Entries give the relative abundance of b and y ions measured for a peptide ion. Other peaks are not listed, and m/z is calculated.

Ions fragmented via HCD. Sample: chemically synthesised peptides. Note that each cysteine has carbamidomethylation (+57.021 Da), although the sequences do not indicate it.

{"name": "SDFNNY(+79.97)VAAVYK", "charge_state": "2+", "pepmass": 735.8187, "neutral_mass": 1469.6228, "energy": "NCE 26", "peaks": [[634.789, 100.0, "y_10^2"], [310.176, 80.0, "y_2"], [1007.460, 59.0, "y_8"], [1121.503, 51.0, "y_9"], [650.387, 46.0, "y_6"], [551.319, 41.0, "y_5"], [893.417, 39.0, "y_7"], [409.245, 38.0, "y_3"], [480.282, 34.0, "y_4"], [561.255, 20.0, "y_9^2"], [350.135, 18.0, "b_3"], [147.113, 17.0, "y_1"], [203.066, 12.0, "b_2"], [821.250, 12.0, "b_6"], [1062.393, 12.0, "b_9"], [464.178, 10.0, "b_4"], [578.221, 9.0, "b_5"], [1161.461, 8.0, "b_10"], [1268.571, 8.0, "y_10"], [991.356, 6.0, "b_8"], [920.319, 4.0, "b_7"], [504.234, 2.0, "y_8^2"], [692.303, 2.0, "y_11^2"]]}

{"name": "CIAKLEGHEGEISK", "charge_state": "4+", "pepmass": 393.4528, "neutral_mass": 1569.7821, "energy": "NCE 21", "peaks": [[433.230, 100.0, "y_12^3"], [470.924, 32.0, "y_13^3"], [549.775, 20.0, "y_10^2"], [612.788, 15.0, "b_11^2"], [493.233, 12.0, "y_9^2"], [234.145, 10.0, "y_2"], [428.712, 9.0, "y_8^2"], [366.852, 8.0, "y_10^3"], [409.551, 8.0, "y_11^3"], [533.293, 8.0, "y_5"], [147.113, 7.0, "y_1"], [662.336, 7.0, "y_6"], [274.122, 6.0, "b_2"], [345.159, 5.0, "b_3"], [347.229, 5.0, "y_3"], [455.234, 5.0, "b_8^2"], [649.341, 5.0, "y_12^2"], [669.330, 5.0, "b_12^2"], [346.839, 3.0, "b_9^3"], [365.847, 3.0, "b_10^3"], [408.861, 3.0, "b_11^3"], [476.271, 2.0, "y_4"], [548.266, 2.0, "b_10^2"], [303.825, 1.0, "b_8^3"], [473.254, 1.0, "b_4"], [475.566, 1.0, "b_13^3"]]}

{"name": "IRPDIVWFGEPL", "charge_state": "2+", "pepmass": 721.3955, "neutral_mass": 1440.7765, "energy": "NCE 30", "peaks": [[229.155, 100.0, "y_2"], [1213.636, 52.0, "b_10"], [880.504, 12.0, "b_7"], [694.425, 11.0, "b_6"], [1027.572, 7.0, "b_8"], [1084.594, 6.0, "b_9"], [482.272, 5.0, "b_4"], [595.356, 4.0, "b_5"], [270.192, 3.0, "b_2"], [542.801, 2.0, "b_9^2"], [132.102, 1.0, "y_1"], [440.756, 1.0, "b_7^2"]]}

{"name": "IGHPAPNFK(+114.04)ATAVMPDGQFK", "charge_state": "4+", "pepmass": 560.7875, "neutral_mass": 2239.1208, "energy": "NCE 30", "peaks": [[691.341, 100.0, "y_6"], [346.174, 47.0, "y_6^2"], [308.172, 21.0, "b_3"], [660.346, 20.0, "b_12^2"], [594.288, 19.0, "y_5"], [709.881, 19.0, "b_13^2"], [479.261, 16.0, "y_4"], [476.262, 11.0, "b_5"], [687.357, 9.0, "b_7"], [834.426, 9.0, "b_8"], [822.381, 7.0, "y_7"], [147.113, 6.0, "y_1"], [574.304, 5.0, "b_10^2"], [624.828, 5.0, "b_11^2"], [1076.564, 5.0, "b_9"], [294.181, 4.0, "y_2"], [411.694, 4.0, "y_7^2"], [171.113, 3.0, "b_2"], [775.401, 3.0, "b_14^2"], [1147.601, 3.0, "b_10"], [405.224, 2.0, "b_4"], [538.785, 2.0, "b_9^2"]]}

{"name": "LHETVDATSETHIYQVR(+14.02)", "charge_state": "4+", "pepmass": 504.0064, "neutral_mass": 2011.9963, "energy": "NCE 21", "peaks": [[573.799, 100.0, "y_9^2"], [624.323, 81.0, "y_10^2"], [717.355, 38.0, "y_12^2"], [659.841, 34.0, "y_11^2"], [416.551, 25.0, "y_10^3"], [695.336, 19.0, "b_6"], [766.373, 18.0, "b_7"], [481.241, 14.0, "b_4"], [530.283, 13.0, "y_8^2"], [383.690, 12.0, "b_7^2"], [580.309, 12.0, "b_5"], [465.761, 11.0, "y_7^2"], [717.847, 11.0, "b_13^2"], [348.172, 10.0, "b_6^2"], [434.214, 10.0, "b_8^2"], [382.868, 9.0, "y_9^3"], [579.325, 6.0, "y_4"], [251.150, 5.0, "b_2"], [440.230, 4.0, "y_11^3"], [415.238, 2.0, "y_6^2"], [416.262, 2.0, "y_3"], [478.572, 2.0, "y_12^3"], [346.708, 1.0, "y_5^2"]]}

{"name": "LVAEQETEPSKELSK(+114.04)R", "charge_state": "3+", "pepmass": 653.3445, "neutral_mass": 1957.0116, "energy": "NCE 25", "peaks": [[873.437, 100.0, "y_14^2"], [213.160, 15.0, "b_2"], [773.397, 14.0, "y_12^2"], [837.918, 13.0, "y_13^2"], [922.971, 8.0, "y_15^2"], [709.368, 7.0, "y_11^2"], [529.801, 6.0, "y_8^2"], [644.846, 6.0, "y_10^2"], [1058.595, 4.0, "y_8"], [284.197, 3.0, "b_3"], [504.289, 2.0, "y_3"], [594.323, 2.0, "y_9^2"], [413.239, 1.0, "b_4"], [617.373, 1.0, "y_4"], [671.330, 1.0, "b_12^2"], [746.416, 1.0, "y_5"]]}

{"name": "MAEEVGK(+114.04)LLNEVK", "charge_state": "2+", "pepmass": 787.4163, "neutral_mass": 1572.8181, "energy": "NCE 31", "peaks": [[1014.594, 100.0, "y_8"], [461.170, 56.0, "b_4"], [203.085, 45.0, "b_2"], [332.127, 42.0, "b_3"], [489.267, 39.0, "y_4"], [715.435, 37.0, "y_6"], [1113.663, 33.0, "y_9"], [602.351, 32.0, "y_5"], [246.181, 21.0, "y_2"], [147.113, 20.0, "y_1"], [957.573, 16.0, "y_7"], [1242.705, 15.0, "y_10"], [560.238, 14.0, "b_5"], [686.378, 11.0, "y_11^2"], [721.896, 11.0, "y_12^2"], [375.224, 9.0, "y_3"], [557.335, 9.0, "y_9^2"], [1371.748, 8.0, "y_11"], [859.398, 7.0, "b_7"], [972.482, 6.0, "b_8"], [507.801, 5.0, "y_8^2"], [621.856, 5.0, "y_10^2"], [1085.566, 4.0, "b_9"], [479.290, 3.0, "y_7^2"], [617.260, 3.0, "b_6"], [1442.785, 3.0, "y_12"], [430.203, 2.0, "b_7^2"], [1328.651, 2.0, "b_11"], [1199.609, 1.0, "b_10"], [1427.720, 1.0, "b_12"]]}

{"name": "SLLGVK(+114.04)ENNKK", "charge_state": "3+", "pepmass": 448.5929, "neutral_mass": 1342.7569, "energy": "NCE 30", "peaks": [[572.328, 100.0, "y_9^2"], [515.786, 77.0, "y_8^2"], [201.123, 29.0, "b_2"], [487.275, 26.0, "y_7^2"], [437.741, 24.0, "y_6^2"], [874.474, 17.0, "y_6"], [632.336, 16.0, "y_5"], [147.113, 9.0, "y_1"], [503.294, 8.0, "y_4"], [1030.564, 5.0, "y_8"], [275.208, 4.0, "y_2"], [389.251, 3.0, "y_3"], [628.870, 2.0, "y_10^2"], [973.543, 2.0, "y_7"], [314.207, 1.0, "b_3"], [478.264, 1.0, "b_8^2"]]}

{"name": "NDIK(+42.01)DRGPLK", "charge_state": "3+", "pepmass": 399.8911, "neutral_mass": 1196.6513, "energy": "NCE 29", "peaks": [[428.256, 100.0, "y_7^2"], [343.203, 37.0, "y_6^2"], [484.798, 31.0, "y_8^2"], [147.113, 29.0, "y_1"], [542.311, 20.0, "y_9^2"], [855.505, 14.0, "y_7"], [685.399, 12.0, "y_6"], [230.077, 8.0, "b_2"], [414.271, 8.0, "y_4"], [570.372, 8.0, "y_5"], [285.690, 7.0, "y_5^2"], [343.161, 2.0, "b_3"]]}

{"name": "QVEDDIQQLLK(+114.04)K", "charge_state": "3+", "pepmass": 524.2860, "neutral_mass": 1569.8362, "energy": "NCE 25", "peaks": [[502.335, 100.0, "y_3"], [743.477, 91.0, "y_5"], [615.419, 80.0, "y_4"], [587.231, 68.0, "b_5"], [672.362, 41.0, "y_10^2"], [700.315, 39.0, "b_6"], [389.251, 37.0, "y_2"], [607.841, 25.0, "y_9^2"], [436.272, 19.0, "y_6^2"], [956.432, 17.0, "b_8"], [871.536, 16.0, "y_6"], [828.373, 13.0, "b_7"], [147.113, 12.0, "y_1"], [492.814, 12.0, "y_7^2"], [372.242, 11.0, "y_5^2"], [228.134, 10.0, "b_2"], [550.327, 7.0, "y_8^2"], [308.213, 6.0, "y_4^2"], [357.177, 6.0, "b_3"], [472.204, 4.0, "b_4"], [721.896, 4.0, "y_11^2"], [251.671, 3.0, "y_3^2"]]}

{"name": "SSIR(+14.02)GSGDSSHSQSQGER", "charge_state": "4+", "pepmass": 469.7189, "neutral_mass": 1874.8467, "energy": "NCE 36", "peaks": [[791.364, 100.0, "y_7"], [576.274, 39.0, "y_5"], [774.374, 39.0, "b_8"], [361.183, 38.0, "y_3"], [704.332, 36.0, "y_6"], [175.119, 30.0, "y_1"], [596.945, 27.0, "y_17^3"], [464.715, 25.0, "y_8^2"], [567.935, 25.0, "y_16^3"], [861.406, 23.0, "b_9"], [175.071, 18.0, "b_2"], [489.242, 16.0, "y_4"], [543.252, 16.0, "b_11^2"], [551.747, 13.0, "y_10^2"], [637.771, 9.0, "y_12^2"], [928.423, 8.0, "y_8"], [530.240, 7.0, "y_15^3"], [709.798, 6.0, "y_14^2"], [515.294, 5.0, "b_5"], [586.768, 5.0, "b_12^2"], [948.438, 5.0, "b_10"], [304.162, 2.0, "y_2"], [508.231, 2.0, "y_9^2"], [602.326, 2.0, "b_6"], [609.261, 2.0, "y_11^2"], [650.797, 2.0, "b_13^2"], [659.347, 2.0, "b_7"], [694.313, 2.0, "b_14^2"]]}

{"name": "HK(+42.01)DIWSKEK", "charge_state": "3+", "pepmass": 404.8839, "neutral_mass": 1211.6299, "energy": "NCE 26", "peaks": [[491.282, 100.0, "y_4"], [536.283, 78.0, "b_4"], [423.199, 60.0, "b_3"], [677.362, 33.0, "y_5"], [404.250, 22.0, "y_3"], [308.172, 20.0, "b_2"], [147.113, 17.0, "y_1"], [276.155, 15.0, "y_2"], [339.184, 11.0, "y_5^2"], [395.727, 11.0, "y_6^2"], [538.293, 11.0, "y_8^2"], [361.685, 10.0, "b_5^2"], [533.769, 9.0, "b_8^2"], [246.145, 7.0, "y_4^2"], [722.362, 6.0, "b_5"], [212.103, 4.0, "b_3^2"], [809.394, 3.0, "b_6"], [790.446, 2.0, "y_6"], [937.489, 2.0, "b_7"], [453.240, 1.0, "y_7^2"]]}